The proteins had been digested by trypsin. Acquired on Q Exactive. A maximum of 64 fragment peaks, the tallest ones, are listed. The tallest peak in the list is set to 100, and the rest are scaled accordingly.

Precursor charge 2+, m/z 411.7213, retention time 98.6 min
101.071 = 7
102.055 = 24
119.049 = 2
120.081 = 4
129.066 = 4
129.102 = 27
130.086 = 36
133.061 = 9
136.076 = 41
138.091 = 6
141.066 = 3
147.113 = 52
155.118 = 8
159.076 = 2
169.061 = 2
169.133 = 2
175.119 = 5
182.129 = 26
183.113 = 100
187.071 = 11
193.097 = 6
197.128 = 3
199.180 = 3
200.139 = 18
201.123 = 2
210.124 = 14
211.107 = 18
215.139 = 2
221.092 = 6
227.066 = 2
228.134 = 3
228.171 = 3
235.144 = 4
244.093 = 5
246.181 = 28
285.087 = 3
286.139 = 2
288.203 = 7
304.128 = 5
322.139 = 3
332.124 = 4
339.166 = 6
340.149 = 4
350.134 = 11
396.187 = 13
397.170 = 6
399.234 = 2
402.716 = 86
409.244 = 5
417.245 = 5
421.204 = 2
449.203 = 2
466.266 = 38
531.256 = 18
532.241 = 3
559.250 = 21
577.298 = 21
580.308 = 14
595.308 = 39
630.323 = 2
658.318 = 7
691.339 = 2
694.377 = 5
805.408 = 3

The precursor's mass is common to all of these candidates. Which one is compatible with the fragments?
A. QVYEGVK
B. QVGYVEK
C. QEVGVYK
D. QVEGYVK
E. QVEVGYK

It is D, QVEGYVK.

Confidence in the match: 99%
Fragment ions:
147.113 y1
246.181 y2
409.244 y3
466.266 y4
595.308 y5
694.377 y6
228.134 b2
129.102 y1-H2O
130.086 y1-NH3
228.171 y2-H2O
577.298 y5-H2O
210.124 b2-H2O
211.107 b2-NH3
339.166 b3-H2O
340.149 b3-NH3
396.187 b4-H2O
397.170 b4-NH3
559.250 b5-H2O
658.318 b6-H2O
101.071 a1
200.139 a2
402.716 p-H2O^2+
159.076 int(EG-CO)
169.061 int(EG-H2O)
187.071 int(EG)
193.097 int(GY-CO)
221.092 int(GY)
286.139 int(VEG)
332.124 int(EGY-H2O)
350.134 int(EGY)
449.203 int(VEGY)
102.055 immonium E
136.076 immonium Y